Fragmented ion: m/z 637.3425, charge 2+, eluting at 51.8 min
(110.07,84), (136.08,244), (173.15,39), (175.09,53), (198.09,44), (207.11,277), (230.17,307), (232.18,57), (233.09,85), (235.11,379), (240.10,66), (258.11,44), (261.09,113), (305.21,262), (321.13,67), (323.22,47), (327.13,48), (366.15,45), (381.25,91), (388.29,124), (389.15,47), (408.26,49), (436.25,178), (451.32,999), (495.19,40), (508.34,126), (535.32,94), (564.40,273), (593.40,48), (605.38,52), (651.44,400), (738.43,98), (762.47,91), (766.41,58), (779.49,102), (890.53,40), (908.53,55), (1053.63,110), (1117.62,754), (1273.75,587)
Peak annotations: y(1) 451.32, y(2) 564.40, y(3) 651.44, y(4) 779.49, y(5) 908.53, b(2) 235.11, b(3) 366.15, b(4) 495.19, y(4)-NH3 762.47, y(4)-H2O^2+ 381.25, y(5)-H2O 890.53, a(2) 207.11, internal ME-CO 233.09, internal EQ-H2O 240.10, internal EQ 258.11, internal ME 261.09, internal MEQ 389.15, imm(Y) 136.08, whole tag 305.21
Top hit: YAMEQSIK(+304.21) [99%]
Formula: C50[13C]7H93N11[15N]2O17S | Mass error: -0.3 ppm | Share of listed intensity explained: 55% | Cleavages seen: 6 of 7 | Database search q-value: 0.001 | Source protein: Poly(U)-binding-splicing factor PUF60 (Puf60, Q3UEB3)

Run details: The material is from Mus musculus. Sample conditions: material: chondrocytes; extract: total protein (unenriched); fraction: 07. Proteins were digested with trypsin. Data acquired on Orbitrap Fusion Lumos.